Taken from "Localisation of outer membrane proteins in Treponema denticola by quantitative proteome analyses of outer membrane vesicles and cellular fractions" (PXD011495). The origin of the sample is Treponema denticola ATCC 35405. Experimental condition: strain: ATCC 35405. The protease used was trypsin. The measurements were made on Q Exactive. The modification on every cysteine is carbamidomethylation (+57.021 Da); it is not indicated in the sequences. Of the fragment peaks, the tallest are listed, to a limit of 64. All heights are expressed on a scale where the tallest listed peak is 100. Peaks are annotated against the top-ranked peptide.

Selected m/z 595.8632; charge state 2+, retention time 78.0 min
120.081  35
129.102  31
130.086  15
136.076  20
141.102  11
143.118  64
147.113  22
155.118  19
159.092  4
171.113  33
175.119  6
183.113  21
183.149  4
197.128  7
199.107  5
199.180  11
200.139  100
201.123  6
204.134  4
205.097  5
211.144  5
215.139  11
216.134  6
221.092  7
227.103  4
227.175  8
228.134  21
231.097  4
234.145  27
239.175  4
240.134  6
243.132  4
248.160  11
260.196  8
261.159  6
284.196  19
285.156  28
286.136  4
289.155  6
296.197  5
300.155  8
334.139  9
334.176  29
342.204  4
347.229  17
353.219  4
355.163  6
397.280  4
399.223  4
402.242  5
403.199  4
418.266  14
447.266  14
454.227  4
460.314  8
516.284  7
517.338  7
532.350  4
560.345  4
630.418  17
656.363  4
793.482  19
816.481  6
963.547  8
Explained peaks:
147.113: y1
234.145: y2
347.229: y3
460.314: y4
630.418: y6
793.482: y7
171.113: b2
285.156: b3
129.102: y1-H2O
130.086: y1-NH3
216.134: y2-H2O
143.118: a2
284.196: int GLL
334.176: int IYG
397.280: int GLLI
136.076: Y immonium
Best candidate: GLNIYGLLISK
Confidence: 99%
Mods: none
Elemental formula: C56H95N13O15
Monoisotopic mass: 1189.7071 Da
Precursor error: +4.0 ppm
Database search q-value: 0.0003
Taxon: Treponema denticola
Observed mass: 1189.712 Da
Residues whose order the peaks leave open: G1-L2, G6-L7
Looks chimeric with: NIFGELVGITK/2 at m/z 595.84, with b2 228.134, y2 248.160, y4 418.266, y5 517.338, y8 816.481, y9 963.547